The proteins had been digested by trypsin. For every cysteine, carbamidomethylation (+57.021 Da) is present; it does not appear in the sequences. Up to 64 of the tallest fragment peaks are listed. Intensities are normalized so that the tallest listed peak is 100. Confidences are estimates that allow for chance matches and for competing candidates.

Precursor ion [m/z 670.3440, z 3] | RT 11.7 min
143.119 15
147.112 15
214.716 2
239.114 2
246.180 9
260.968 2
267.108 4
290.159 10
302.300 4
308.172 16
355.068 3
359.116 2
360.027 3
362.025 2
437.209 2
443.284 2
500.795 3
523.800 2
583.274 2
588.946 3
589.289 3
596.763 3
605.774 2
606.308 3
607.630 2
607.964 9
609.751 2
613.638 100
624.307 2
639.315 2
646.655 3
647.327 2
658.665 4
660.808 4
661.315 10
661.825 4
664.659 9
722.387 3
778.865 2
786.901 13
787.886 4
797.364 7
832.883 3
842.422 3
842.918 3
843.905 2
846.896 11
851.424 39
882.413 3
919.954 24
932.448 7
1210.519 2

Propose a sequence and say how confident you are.
AVHEENAEEDRKQQVVK - good

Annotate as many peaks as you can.
- 143.119: a(2)
- 147.112: y(1)
- 239.114: int. HE-CO
- 246.180: y(2)
- 267.108: int. HE
- 290.159: b(3)-H2O
- 308.172: b(3)
- 437.209: b(4)
- 443.284: y(7)²⁺
- 500.795: y(8)²⁺
- 613.638: y(15)³⁺
- 646.655: y(16)³⁺
- 664.659: precursor-NH3³⁺
- 722.387: y(12)²⁺
- 786.901: y(13)²⁺
- 832.883: b(14)²⁺
- 842.422: y(14)-H2O²⁺
- 842.918: y(14)-NH3²⁺
- 851.424: y(14)²⁺
- 882.413: b(15)²⁺
- 919.954: y(15)²⁺